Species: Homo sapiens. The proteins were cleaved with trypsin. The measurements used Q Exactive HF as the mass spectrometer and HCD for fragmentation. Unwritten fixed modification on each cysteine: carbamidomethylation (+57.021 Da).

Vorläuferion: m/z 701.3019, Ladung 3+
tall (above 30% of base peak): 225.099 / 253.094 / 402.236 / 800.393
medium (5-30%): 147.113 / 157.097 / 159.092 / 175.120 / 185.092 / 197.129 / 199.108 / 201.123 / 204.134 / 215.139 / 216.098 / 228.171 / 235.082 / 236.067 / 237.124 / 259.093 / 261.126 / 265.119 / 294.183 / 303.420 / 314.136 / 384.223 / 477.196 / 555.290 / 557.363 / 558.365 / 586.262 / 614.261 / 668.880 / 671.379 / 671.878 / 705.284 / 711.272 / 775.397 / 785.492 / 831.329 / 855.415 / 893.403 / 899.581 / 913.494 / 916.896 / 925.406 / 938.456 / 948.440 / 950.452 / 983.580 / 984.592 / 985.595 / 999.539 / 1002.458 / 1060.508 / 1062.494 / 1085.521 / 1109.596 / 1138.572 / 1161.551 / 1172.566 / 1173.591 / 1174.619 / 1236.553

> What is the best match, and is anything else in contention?
DHPESYHSFM[+15.9949]WNNFFK, probability 0.99

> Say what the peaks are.
ion	m/z
y(1)	147.113
y(2)	294.183
y(4)	555.290
y(6)	855.415
y(7)	1002.458
y(9)	1236.553
y(14)++	925.406
b(2)	253.094
b(8)++	477.196
b(13)++	831.329
y(7)-CH4SO	938.456
y(8)-CH4SO	1085.521
y(14)-CH4SO++	893.403
y(14)-NH3++	916.896
b(2)-H2O	235.082
b(6)-H2O	711.272
a(2)	225.099
internal PES	314.136
internal PESYH	614.261
imm. W	159.092

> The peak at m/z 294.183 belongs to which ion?
m/z 294.183 corresponds to y(2), i.e. the last 2 residues (FK), charge 1+.

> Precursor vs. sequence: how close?
The expected m/z is 701.3002, making the error +2.4 ppm.